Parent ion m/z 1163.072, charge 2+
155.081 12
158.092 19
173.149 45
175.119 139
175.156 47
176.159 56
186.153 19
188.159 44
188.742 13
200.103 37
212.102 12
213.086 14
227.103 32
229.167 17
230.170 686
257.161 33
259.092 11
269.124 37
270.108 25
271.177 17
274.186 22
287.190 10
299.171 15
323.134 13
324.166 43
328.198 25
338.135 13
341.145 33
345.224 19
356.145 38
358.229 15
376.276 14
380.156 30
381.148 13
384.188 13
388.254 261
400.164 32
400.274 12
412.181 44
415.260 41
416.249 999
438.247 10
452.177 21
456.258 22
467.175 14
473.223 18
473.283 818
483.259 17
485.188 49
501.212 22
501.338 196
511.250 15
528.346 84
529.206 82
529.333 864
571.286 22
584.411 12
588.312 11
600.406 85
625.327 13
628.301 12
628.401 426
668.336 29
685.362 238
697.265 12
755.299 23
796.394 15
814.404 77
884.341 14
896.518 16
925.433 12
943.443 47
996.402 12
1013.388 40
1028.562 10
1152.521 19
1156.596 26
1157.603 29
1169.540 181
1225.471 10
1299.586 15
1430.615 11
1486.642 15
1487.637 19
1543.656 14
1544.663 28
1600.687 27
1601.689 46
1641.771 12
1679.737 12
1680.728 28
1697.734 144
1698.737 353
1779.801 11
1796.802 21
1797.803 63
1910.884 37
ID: (tmt)-WIVPGGGMEPEEEPDGAAVR
Reliability: 0.99
Elemental formula: C99[13C]4H158N25[15N]O33S
Theoretical neutral mass: 2324.1310 Da
Intensity explained: 82%
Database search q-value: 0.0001
Neutral mass: 2324.129 Da
Peak labels:
| m/z | ion |
|---|---|
| 155.081 | internal PG |
| 158.092 | y1-NH3 |
| 175.119 | y1 |
| 200.103 | internal GAA |
| 212.102 | internal PGG |
| 213.086 | internal PD |
| 227.103 | internal EP |
| 230.170 | whole tag |
| 257.161 | y2-NH3 |
| 259.092 | internal EE |
| 269.124 | internal PGGG |
| 270.108 | internal PDG |
| 274.186 | y2 |
| 299.171 | internal GAAV |
| 328.198 | y3-NH3 |
| 338.135 | internal EPE-H2O |
| 341.145 | internal PDGA |
| 345.224 | y3 |
| 356.145 | internal EPE |
| 388.254 | a1 |
| 400.164 | internal PGGGM |
| 412.181 | internal PDGAA |
| 416.249 | b1 |
| 456.258 | y5-NH3 |
| 473.283 | y5 |
| 485.188 | internal EPEE |
| 501.338 | a2 |
| 511.250 | internal PDGAAV |
| 529.206 | internal PGGGME |
| 529.333 | b2 |
| 571.286 | y6-NH3 |
| 588.312 | y6 |
| 600.406 | a3 |
| 628.401 | b3 |
| 668.336 | y7-NH3 |
| 685.362 | y7 |
| 697.265 | internal PEEEPD |
| 796.394 | y8-H2O |
| 814.404 | y8 |
| 896.518 | b7 |
| 925.433 | y9-H2O |
| 943.443 | y9 |
| 1152.521 | y11-NH3 |
| 1156.596 | b9 |
| 1157.603 | b9 M+1 |
| 1169.540 | y11 |
| 1486.642 | y14 |
| 1487.637 | y14 M+1 |
| 1543.656 | y15 |
| 1600.687 | y16 |
| 1601.689 | y16 M+1 |
| 1679.737 | y17-H2O |
| 1680.728 | y17-NH3 |
| 1697.734 | y17 |
| 1796.802 | y18 |

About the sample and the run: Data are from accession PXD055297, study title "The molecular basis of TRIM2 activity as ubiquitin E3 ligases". Organisms in this study: Homo sapiens and Mus musculus. Recorded for this sample: method: TMT isobaric labelling, high pH reversed-phase fractionation, nanoLC-MS/MS DDA; fraction: fraction 11. Digestion: trypsin. Fragmentation method: HCD.